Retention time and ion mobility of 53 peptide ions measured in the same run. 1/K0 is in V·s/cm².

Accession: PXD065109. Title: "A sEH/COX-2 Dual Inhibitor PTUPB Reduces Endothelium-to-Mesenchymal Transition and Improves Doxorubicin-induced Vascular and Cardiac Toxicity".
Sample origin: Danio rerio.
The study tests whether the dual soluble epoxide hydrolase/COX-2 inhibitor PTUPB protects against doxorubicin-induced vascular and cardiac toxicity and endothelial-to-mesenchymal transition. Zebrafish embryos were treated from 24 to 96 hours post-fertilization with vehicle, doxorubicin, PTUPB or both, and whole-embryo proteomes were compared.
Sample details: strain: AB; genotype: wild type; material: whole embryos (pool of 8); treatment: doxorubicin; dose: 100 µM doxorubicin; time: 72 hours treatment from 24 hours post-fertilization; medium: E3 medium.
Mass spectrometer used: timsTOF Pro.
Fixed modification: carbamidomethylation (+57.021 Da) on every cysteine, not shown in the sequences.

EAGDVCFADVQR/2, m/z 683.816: 57.2 min, 1/K0 0.914
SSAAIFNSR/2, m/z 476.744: 27.6 min, 1/K0 0.791
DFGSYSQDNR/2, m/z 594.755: 54.3 min, 1/K0 0.873
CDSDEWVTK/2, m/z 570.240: 26.3 min, 1/K0 0.827
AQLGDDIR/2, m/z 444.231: 25.1 min, 1/K0 0.772
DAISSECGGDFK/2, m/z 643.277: 54.2 min, 1/K0 0.904
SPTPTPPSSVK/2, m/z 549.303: 54.6 min, 1/K0 0.820
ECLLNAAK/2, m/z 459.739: 28.0 min, 1/K0 0.797
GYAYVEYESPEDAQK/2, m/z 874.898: 56.4 min, 1/K0 1.048
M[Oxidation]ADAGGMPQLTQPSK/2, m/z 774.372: 55.8 min, 1/K0 0.985
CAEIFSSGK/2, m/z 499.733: 27.4 min, 1/K0 0.784
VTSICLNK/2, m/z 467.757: 27.8 min, 1/K0 0.778
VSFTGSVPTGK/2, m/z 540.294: 58.2 min, 1/K0 0.822
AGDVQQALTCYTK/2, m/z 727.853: 57.7 min, 1/K0 0.967
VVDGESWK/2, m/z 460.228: 25.1 min, 1/K0 0.765
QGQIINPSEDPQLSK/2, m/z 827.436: 56.1 min, 1/K0 1.019
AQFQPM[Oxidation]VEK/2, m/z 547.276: 55.9 min, 1/K0 0.835
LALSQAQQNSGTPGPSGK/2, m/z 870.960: 55.5 min, 1/K0 1.040
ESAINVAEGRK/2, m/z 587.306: 23.5 min, 1/K0 0.863
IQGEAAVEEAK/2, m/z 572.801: 54.6 min, 1/K0 0.860
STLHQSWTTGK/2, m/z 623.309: 24.2 min, 1/K0 0.899
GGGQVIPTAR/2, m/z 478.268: 25.4 min, 1/K0 0.768
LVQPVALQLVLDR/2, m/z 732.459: 54.4 min, 1/K0 0.988
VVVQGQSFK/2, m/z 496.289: 57.0 min, 1/K0 0.795
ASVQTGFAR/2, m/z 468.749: 25.0 min, 1/K0 0.787
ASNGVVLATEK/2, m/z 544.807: 26.2 min, 1/K0 0.843
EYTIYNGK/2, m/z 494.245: 26.7 min, 1/K0 0.801
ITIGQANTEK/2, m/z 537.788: 24.8 min, 1/K0 0.825
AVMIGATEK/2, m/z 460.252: 26.2 min, 1/K0 0.775
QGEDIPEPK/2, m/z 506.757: 54.6 min, 1/K0 0.793
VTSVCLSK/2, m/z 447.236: 24.7 min, 1/K0 0.776
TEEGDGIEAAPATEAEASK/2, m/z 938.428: 51.7 min, 1/K0 1.067
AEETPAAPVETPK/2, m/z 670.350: 54.5 min, 1/K0 0.950
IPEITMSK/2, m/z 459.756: 54.1 min, 1/K0 0.770
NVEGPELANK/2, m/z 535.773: 24.8 min, 1/K0 0.816
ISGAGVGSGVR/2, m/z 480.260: 23.1 min, 1/K0 0.783
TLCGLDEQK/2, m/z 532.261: 25.5 min, 1/K0 0.836
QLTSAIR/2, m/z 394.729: 24.8 min, 1/K0 0.732
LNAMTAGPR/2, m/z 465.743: 24.9 min, 1/K0 0.770
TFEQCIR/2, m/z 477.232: 26.2 min, 1/K0 0.800
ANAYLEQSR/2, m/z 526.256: 23.0 min, 1/K0 0.829
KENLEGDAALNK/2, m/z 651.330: 23.5 min, 1/K0 0.897
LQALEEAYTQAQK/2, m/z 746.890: 59.5 min, 1/K0 0.954
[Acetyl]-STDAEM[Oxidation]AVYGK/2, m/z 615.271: 33.2 min, 1/K0 0.891
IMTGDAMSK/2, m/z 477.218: 23.5 min, 1/K0 0.791
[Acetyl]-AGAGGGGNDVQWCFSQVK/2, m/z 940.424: 51.0 min, 1/K0 1.152
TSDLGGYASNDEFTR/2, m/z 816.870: 57.2 min, 1/K0 1.001
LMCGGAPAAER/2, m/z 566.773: 56.2 min, 1/K0 0.844
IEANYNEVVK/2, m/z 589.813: 56.9 min, 1/K0 0.874
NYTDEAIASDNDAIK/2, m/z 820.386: 55.7 min, 1/K0 1.016
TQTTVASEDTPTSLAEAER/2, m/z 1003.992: 55.5 min, 1/K0 1.113
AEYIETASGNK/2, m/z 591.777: 23.4 min, 1/K0 0.855
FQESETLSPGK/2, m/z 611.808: 55.9 min, 1/K0 0.875